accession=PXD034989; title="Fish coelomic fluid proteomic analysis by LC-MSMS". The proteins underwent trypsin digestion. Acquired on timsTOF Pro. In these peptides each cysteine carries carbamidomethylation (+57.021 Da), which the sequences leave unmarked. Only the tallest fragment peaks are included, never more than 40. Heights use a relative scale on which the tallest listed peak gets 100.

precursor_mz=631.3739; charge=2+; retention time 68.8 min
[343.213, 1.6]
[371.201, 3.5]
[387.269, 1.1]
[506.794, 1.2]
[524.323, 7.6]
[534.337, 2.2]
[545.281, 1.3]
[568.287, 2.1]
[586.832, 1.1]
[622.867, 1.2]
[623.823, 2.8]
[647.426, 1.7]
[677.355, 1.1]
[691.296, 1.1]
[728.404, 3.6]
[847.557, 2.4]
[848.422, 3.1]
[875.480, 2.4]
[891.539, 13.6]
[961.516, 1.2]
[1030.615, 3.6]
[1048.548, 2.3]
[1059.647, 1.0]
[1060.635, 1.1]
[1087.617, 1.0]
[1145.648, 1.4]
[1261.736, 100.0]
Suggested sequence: VDRPFLFLVR
Probability: 99%
Lower-ranked matches: none in contention
Elemental formula: C61H96N16O13 | Error: -0.8 ppm | Intensity explained: 85% | Cleavages seen: 6 of 9 | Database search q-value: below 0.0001
Fragment annotation: prec 1261.736, y7 891.539, y8++ 524.323, y8-NH3 1030.615, b6 728.404, b3 371.201, b7 875.480, y4 534.337, y5 647.426, y9-NH3 1145.648, y3 387.269, b9 1087.617